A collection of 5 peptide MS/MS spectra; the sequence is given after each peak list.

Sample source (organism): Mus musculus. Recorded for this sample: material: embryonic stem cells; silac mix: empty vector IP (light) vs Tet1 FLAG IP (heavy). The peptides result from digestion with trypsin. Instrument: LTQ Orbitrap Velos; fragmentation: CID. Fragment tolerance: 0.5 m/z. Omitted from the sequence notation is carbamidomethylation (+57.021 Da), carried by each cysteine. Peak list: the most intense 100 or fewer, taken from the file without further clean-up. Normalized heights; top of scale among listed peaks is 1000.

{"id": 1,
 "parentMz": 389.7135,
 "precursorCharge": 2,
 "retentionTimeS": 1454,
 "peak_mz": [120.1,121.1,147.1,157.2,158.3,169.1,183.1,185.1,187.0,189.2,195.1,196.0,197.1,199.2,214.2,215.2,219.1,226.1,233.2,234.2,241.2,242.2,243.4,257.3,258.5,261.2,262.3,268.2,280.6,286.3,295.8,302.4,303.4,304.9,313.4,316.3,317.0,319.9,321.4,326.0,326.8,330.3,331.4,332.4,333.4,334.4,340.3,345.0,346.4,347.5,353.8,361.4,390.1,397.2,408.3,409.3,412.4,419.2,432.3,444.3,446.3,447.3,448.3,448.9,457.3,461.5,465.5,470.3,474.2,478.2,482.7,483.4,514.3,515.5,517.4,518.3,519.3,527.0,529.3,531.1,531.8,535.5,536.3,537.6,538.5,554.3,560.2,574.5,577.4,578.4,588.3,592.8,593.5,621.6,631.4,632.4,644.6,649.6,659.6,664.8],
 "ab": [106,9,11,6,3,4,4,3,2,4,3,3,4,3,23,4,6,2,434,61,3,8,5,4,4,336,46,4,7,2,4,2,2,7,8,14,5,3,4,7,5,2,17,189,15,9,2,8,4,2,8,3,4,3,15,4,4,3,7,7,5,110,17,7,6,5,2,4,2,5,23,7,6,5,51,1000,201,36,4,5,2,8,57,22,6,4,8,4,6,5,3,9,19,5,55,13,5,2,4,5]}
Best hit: FIAANDK
P(correct): 85%
What each peak is: 233.2 -> a2, 261.2 -> b2, 332.4 -> b3, 447.3 -> y4, 448.3 -> y4 iso1, 517.4 -> b5, 518.3 -> y5, 519.3 -> y5 iso1, 631.4 -> y6, 632.4 -> y6 iso1

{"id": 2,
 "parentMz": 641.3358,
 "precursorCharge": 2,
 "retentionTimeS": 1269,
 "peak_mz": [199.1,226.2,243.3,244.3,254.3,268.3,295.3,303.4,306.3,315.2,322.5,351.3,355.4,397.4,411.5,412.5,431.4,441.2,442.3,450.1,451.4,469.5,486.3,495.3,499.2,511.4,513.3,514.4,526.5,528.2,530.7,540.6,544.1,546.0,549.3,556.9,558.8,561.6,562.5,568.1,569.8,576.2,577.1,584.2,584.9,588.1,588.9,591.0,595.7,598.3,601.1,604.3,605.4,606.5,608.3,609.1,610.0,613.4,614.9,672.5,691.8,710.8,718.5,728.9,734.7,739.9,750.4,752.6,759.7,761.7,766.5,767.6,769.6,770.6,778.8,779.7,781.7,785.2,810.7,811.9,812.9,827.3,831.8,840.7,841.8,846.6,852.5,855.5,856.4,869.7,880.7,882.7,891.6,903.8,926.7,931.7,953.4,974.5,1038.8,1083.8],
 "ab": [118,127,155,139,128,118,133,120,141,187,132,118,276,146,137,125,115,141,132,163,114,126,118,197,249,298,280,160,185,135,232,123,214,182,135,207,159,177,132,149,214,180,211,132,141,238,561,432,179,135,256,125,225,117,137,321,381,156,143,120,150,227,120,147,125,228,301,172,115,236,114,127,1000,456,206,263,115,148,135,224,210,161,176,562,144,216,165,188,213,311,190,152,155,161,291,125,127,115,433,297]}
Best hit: TPNEAPSVLEPK
P(correct): 85%
Source protein: Arginine/serine-rich protein PNISR (Pnisr, A2AJT4)
Residues: 485-496
What each peak is: 199.1 -> b2, 295.3 -> b3-18, 486.3 -> y4, 495.3 -> b5-18, 513.3 -> b5, 591.0 -> y11^2, 672.5 -> y6, 769.6 -> y7, 770.6 -> y7 iso1, 840.7 -> y8, 841.8 -> y8 iso1, 891.6 -> b9-18, 1038.8 -> b10, 1083.8 -> y10

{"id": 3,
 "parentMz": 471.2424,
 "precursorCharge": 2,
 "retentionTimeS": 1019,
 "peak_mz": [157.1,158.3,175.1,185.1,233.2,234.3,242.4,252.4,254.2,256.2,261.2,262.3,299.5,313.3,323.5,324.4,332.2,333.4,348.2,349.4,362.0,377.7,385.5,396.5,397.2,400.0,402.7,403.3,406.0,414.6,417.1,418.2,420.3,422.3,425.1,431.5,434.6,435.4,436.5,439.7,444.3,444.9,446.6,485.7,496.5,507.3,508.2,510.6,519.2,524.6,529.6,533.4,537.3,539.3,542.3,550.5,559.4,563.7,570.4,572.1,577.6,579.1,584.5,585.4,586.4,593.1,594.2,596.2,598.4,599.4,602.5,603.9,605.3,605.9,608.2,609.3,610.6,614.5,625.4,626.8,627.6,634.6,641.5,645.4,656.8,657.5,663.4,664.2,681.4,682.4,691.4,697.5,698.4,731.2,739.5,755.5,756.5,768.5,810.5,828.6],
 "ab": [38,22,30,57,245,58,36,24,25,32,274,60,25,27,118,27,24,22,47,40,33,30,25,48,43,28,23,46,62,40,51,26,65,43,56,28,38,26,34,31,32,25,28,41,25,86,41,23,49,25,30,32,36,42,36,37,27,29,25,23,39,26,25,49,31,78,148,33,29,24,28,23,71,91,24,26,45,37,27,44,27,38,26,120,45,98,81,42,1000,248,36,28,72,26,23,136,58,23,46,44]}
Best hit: IFSSSSASR
P(correct): 98%
Source protein: Probable helicase senataxin (Setx, A2AKX3)
Residues: 1579-1587
What each peak is: 175.1 -> y1, 233.2 -> a2, 261.2 -> b2, 348.2 -> b3, 420.3 -> y4, 507.3 -> y5, 594.2 -> y6, 609.3 -> b6, 663.4 -> y7-18, 664.2 -> y7-18 iso1, 681.4 -> y7, 682.4 -> y7 iso1

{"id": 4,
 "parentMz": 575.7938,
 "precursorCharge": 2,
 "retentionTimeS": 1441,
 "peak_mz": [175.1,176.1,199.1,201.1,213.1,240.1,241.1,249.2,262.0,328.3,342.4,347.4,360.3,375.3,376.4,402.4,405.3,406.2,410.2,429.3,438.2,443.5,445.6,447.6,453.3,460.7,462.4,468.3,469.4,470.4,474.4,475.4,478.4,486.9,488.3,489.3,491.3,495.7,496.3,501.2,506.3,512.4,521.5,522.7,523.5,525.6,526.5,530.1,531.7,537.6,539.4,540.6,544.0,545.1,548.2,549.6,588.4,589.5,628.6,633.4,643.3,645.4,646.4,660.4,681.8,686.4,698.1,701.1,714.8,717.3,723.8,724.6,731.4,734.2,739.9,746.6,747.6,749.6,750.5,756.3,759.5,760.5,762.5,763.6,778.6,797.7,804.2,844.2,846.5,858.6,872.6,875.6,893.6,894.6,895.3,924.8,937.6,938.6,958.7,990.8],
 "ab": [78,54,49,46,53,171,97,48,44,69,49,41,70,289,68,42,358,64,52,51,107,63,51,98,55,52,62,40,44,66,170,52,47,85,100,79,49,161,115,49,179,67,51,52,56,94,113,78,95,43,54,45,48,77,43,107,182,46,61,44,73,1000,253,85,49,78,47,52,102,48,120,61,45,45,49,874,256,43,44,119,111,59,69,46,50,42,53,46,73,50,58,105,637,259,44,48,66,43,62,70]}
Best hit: CPFTGNVSIR
P(correct): 98%
What each peak is: 240.1 -> b2-18, 375.3 -> y3, 376.4 -> y3 iso1, 405.3 -> b3, 406.2 -> b3 iso1, 447.6 -> y8^2, 474.4 -> y4, 475.4 -> y4 iso1, 486.9 -> y9-18^2, 488.3 -> b4-18, 506.3 -> b4, 588.4 -> y5, 589.5 -> y5 iso1, 645.4 -> y6, 646.4 -> y6 iso1, 746.6 -> y7, 747.6 -> y7 iso1, 759.5 -> b7-17, 760.5 -> b7-17 iso1, 846.5 -> b8-17, 875.6 -> y8-18, 893.6 -> y8, 894.6 -> y8 iso1

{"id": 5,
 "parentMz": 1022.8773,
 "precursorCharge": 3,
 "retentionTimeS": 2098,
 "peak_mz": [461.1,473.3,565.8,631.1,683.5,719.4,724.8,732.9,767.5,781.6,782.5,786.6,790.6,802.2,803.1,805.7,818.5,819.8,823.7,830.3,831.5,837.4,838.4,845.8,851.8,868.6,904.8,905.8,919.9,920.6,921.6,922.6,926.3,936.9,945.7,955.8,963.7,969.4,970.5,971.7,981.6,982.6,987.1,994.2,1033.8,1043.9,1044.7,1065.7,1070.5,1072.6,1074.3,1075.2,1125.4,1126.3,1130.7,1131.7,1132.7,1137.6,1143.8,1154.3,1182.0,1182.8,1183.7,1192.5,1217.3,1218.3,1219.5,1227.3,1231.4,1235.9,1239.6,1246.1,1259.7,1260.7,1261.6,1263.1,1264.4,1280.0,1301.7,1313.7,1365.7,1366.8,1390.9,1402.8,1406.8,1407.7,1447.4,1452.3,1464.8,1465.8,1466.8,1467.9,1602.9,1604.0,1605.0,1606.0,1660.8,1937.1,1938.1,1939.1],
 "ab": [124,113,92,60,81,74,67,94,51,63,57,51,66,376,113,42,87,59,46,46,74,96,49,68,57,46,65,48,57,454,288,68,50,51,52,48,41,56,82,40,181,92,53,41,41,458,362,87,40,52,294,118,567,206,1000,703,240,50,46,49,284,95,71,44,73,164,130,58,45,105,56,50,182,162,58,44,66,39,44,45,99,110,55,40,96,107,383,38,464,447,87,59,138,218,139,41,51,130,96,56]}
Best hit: YAQDEHLITFFVPVFEPLPPQYFIR
P(correct): 98%
Source protein: U5 small nuclear ribonucleoprotein 200 kDa helicase (Snrnp200, Q6P4T2)
Residues: 1245-1269
What each peak is: 461.1 -> y7^2 or b4-17, 565.8 -> y9^2, 683.5 -> b11^2, 732.9 -> b12^2, 781.6 -> b13^2, 802.2 -> y13^2, 920.6 -> y7, 921.6 -> y7 iso1, 970.5 -> b8, 1074.3 -> b18^2, 1130.7 -> y9, 1131.7 -> y9 iso1, 1259.7 -> y10, 1260.7 -> y10 iso1, 1365.7 -> b11, 1406.8 -> y11, 1452.3 -> y24^2, 1464.8 -> b12, 1465.8 -> b12 iso1, 1602.9 -> y13, 1660.8 -> b14, 1937.1 -> b16, 1938.1 -> b16 iso1